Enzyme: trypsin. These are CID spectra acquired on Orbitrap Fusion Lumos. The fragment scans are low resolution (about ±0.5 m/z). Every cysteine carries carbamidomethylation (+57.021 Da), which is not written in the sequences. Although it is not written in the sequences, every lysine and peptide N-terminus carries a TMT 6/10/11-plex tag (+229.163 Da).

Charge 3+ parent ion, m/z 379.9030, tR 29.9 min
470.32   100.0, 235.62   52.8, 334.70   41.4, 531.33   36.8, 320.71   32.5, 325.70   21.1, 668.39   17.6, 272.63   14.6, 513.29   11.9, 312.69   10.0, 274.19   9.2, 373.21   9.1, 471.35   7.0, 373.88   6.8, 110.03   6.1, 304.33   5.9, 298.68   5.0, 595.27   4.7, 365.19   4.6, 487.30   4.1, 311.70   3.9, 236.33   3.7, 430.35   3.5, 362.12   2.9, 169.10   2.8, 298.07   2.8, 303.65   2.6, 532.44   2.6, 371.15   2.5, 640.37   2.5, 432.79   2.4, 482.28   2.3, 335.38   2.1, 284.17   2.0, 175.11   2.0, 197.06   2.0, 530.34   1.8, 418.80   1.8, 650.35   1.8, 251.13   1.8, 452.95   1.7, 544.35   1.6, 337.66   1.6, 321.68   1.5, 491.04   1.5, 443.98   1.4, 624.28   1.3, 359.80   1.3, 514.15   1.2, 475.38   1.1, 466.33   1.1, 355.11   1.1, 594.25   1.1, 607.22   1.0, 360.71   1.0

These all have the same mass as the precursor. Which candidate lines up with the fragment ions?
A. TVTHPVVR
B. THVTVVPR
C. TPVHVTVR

A; TVTHPVVR.

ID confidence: secure, 99%
Peak assignments: y1 175.11, y2 274.19, y3 373.21, y4 470.32, y4 2+ 235.62, y5 2+ 304.33, b2 430.35, b3 531.33, b4 668.39, b4 2+ 334.70, b6 2+ 432.79, b7 2+ 482.28, b3-H2O 513.29, b4-H2O 2+ 325.70, Imm-H 110.03, y4 13C 471.35, b3-H2O 13C 514.15, b3 13C 532.44